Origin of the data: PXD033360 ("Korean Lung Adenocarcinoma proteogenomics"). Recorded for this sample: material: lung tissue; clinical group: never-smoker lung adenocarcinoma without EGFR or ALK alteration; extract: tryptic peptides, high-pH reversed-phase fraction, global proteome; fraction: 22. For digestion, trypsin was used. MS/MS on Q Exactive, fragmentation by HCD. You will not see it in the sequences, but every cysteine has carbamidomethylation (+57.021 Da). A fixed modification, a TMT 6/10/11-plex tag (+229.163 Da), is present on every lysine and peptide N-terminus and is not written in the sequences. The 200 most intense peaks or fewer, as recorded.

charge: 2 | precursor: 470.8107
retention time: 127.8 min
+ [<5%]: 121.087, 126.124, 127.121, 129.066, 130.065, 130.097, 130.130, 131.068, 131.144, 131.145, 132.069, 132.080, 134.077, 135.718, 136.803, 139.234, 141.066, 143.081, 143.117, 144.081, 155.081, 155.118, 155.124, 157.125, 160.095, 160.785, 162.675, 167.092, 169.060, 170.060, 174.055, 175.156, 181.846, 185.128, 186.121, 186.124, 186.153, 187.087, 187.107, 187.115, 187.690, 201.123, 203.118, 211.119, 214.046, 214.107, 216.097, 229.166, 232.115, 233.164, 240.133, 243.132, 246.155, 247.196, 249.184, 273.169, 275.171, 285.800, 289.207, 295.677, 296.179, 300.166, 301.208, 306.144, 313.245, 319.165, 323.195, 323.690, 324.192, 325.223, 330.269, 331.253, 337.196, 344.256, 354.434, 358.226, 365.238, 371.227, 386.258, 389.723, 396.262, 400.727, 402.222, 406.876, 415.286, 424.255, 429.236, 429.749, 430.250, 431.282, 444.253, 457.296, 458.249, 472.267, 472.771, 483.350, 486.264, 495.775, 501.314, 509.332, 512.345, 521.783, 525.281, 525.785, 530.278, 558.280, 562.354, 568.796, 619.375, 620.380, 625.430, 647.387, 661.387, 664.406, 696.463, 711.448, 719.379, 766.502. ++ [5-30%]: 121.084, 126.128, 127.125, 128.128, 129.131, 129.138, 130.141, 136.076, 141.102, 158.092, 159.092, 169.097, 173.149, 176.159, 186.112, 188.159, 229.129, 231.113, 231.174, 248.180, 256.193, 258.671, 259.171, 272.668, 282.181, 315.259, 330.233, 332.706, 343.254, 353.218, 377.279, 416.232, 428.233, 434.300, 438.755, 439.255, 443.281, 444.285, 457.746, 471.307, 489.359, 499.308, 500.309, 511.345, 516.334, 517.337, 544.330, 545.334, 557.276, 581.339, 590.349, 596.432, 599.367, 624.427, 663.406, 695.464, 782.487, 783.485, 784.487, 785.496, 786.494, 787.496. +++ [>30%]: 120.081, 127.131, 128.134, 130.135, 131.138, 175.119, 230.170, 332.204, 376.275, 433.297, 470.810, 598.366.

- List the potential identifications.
  LPALAAR
Confidence: 85%
Not ruled out: something else (confidence 15%)

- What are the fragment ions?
  intact tag: 230.17
precursor++: 470.81
reporter: 127.13
y6: 598.37
reporter: 130.14
reporter: 131.14
y1: 175.12
reporter: 128.13
reporter: 129.14
reporter: 128.13
b1: 343.25
reporter: 129.13
reporter: 130.14
reporter: 126.13
b3: 511.35
a1: 315.26
reporter: 127.13
b4: 624.43
precursor++ iso1: 471.31
int PAL: 282.18
y1-NH3: 158.09
int PALA: 353.22
y6 iso1: 599.37
b5: 695.46
intact tag iso1: 231.17
y6-NH3: 581.34
a4: 596.43
y2-NH3: 229.13
b4 iso1: 625.43
y3-NH3: 300.17
b3 iso1: 512.35
b5 iso1: 696.46
int PALAA: 424.26
y2: 246.16
b6: 766.50
a3: 483.35
b1 iso1: 344.26
reporter: 130.13
reporter: 126.12
reporter: 127.12
reporter: 131.14
reporter: 131.15

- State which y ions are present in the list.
  y1, y2 and y6.

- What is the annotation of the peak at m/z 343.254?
  Ion b1 is the peak at m/z 343.254: the first residue (L), charge 1+.

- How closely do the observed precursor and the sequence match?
  With a calculated m/z of 470.8107, the error comes to 0.0 ppm.

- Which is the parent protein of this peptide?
  ATPase MORC2 (MORC2, Q9Y6X9), residues 653 to 659; number of other genes with the same peptide: 3.